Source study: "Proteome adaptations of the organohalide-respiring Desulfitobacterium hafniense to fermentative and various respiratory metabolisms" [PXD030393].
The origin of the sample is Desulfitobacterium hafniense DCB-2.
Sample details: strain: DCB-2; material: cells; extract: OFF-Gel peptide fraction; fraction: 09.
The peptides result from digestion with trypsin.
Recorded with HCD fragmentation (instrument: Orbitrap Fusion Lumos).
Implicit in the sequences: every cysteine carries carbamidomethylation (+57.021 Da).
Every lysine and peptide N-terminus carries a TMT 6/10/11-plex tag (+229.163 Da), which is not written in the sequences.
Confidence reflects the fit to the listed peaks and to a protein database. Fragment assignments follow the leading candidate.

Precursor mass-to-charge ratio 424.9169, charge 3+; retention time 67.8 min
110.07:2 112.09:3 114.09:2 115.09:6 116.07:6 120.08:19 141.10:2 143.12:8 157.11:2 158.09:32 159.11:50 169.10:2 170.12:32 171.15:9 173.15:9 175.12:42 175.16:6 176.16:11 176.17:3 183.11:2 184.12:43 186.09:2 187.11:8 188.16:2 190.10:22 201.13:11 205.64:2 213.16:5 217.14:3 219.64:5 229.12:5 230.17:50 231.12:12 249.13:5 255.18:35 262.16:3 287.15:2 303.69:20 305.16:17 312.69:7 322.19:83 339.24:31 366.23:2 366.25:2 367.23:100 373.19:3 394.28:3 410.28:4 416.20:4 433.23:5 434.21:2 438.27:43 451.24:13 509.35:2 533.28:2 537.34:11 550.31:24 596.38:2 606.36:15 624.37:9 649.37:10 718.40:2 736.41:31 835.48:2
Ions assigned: 175.12 -> y1 +R | 322.19 -> y2 +F | 451.24 -> y3 +E | 550.31 -> y4 +V | 649.37 -> y5 +V | 736.41 -> y6 +S | 835.48 -> y7 +V | 367.23 -> b1 +H | 184.12 -> b1++ | 438.27 -> b2 +A | 219.64 -> b2++ | 537.34 -> b3 +V | 624.37 -> b4 +S | 312.69 -> b4++ | 157.11 -> y1-H2O | 158.09 -> y1-NH3 | 305.16 -> y2-NH3 | 433.23 -> y3-H2O | 434.21 -> y3-NH3 | 533.28 -> y4-NH3 | 718.40 -> y6-H2O | 606.36 -> b4-H2O | 303.69 -> b4-H2O++ | 339.24 -> a1 | 410.28 -> a2 | 509.35 -> a3 | 596.38 -> a4 | 159.11 -> internal VS-CO | 169.10 -> internal VS-H2O | 187.11 -> internal VS | 201.13 -> internal VE-CO | 229.12 -> internal VE | 110.07 -> imm(H) | 112.09 -> imm(R-NH3) | 120.08 -> imm(F) | 230.17 -> intact tag
Rank 1: HAVSVVEFR (99%)
Formula: C55[13C]4H94N15[15N]O15
Calculated mass: 1271.7189 Da
Precursor mass error: +7.8 ppm
Share of listed intensity explained: 78%
Backbone bonds with an ion: 8 of 8
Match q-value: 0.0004